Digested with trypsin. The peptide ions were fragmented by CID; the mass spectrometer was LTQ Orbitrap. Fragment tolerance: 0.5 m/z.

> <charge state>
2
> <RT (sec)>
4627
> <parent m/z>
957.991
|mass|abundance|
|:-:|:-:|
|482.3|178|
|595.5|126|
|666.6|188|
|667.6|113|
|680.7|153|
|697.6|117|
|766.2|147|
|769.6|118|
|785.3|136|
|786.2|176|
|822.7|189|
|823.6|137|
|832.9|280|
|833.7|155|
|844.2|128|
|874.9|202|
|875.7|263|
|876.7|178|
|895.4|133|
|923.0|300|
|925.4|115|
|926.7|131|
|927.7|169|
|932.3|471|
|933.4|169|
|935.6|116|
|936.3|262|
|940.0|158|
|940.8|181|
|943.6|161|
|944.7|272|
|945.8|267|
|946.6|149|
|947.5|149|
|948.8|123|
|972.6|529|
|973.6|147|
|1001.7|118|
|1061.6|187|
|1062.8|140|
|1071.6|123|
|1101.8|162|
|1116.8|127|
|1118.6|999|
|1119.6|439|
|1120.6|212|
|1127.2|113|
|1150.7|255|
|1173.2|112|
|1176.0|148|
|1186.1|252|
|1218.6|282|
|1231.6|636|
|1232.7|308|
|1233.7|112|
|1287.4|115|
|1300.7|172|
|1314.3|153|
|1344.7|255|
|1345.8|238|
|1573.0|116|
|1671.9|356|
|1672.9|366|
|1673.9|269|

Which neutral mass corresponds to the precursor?
1913.967 Da, found by subtracting 1.00728 from the m/z and multiplying the difference by 2.

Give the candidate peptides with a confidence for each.
1. ASILWLIGEYC(+57.02)EHVPK 99%

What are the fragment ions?
766.2 [y12 2+] | 769.6 [a7] | 822.7 [y13 2+] | 932.3 [y7] | 933.4 [y7 M+1] | 1061.6 [y8] | 1062.8 [y8 M+1] | 1118.6 [y9] | 1119.6 [y9 M+1] | 1231.6 [y10] | 1232.7 [y10 M+1] | 1344.7 [y11] | 1345.8 [y11 M+1] | 1671.9 [b14] | 1672.9 [b14 M+1]